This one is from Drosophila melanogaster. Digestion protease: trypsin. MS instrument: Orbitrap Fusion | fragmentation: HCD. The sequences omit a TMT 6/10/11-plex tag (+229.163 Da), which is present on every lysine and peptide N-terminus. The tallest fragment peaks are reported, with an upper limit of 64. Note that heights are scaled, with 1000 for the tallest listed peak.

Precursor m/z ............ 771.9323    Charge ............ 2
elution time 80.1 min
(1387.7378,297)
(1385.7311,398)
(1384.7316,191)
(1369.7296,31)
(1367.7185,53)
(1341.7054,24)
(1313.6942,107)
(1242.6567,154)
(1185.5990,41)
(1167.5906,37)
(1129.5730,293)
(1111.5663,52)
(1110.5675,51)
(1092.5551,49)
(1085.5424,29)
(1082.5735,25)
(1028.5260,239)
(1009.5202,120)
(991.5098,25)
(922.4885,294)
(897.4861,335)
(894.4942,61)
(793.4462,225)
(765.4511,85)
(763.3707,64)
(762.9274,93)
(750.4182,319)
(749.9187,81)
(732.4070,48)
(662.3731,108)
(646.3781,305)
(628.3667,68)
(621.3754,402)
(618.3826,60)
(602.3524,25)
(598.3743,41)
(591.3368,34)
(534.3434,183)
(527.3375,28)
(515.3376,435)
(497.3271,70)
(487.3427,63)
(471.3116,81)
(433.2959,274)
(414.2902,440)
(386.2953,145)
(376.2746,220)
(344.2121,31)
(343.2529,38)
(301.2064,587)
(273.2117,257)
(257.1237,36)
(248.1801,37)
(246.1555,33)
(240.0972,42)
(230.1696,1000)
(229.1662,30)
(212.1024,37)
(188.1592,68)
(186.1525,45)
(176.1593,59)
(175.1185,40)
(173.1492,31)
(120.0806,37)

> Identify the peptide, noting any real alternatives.
* ALTMFESTGK (prob. 0.99)

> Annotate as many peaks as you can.
Imm-F at 120.08, tag ion at 230.17, a1 at 273.21, b1 at 301.21, y1 at 376.27, a2 at 386.30, b2 at 414.29, y2 at 433.30, a3 at 487.34, b3-H2O at 497.33, b3 at 515.34, y3 at 534.34, a4 at 618.38, y4 at 621.38, b4-H2O at 628.37, b4 at 646.38, y5-H2O at 732.41, y5 at 750.42, p-H2O²⁺ at 762.93, a5 at 765.45, b5 at 793.45, a6 at 894.49, y6 at 897.49, b6 at 922.49, b7-H2O at 991.51, b7 at 1009.52, y7 at 1028.53, a8 at 1082.57, b8-H2O at 1092.56, b8 at 1110.57, y8-H2O at 1111.57, y8 at 1129.57, b9 at 1167.59, y9 at 1242.66

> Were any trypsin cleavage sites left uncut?
Count: 0.

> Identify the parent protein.
RE13429p (CG10634, Q8IGW2), residues 274 to 283 (other genes whose proteins hold it: 1).

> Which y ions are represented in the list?
y1, y2, y3, y4, y5, y6, y7, y8 and y9.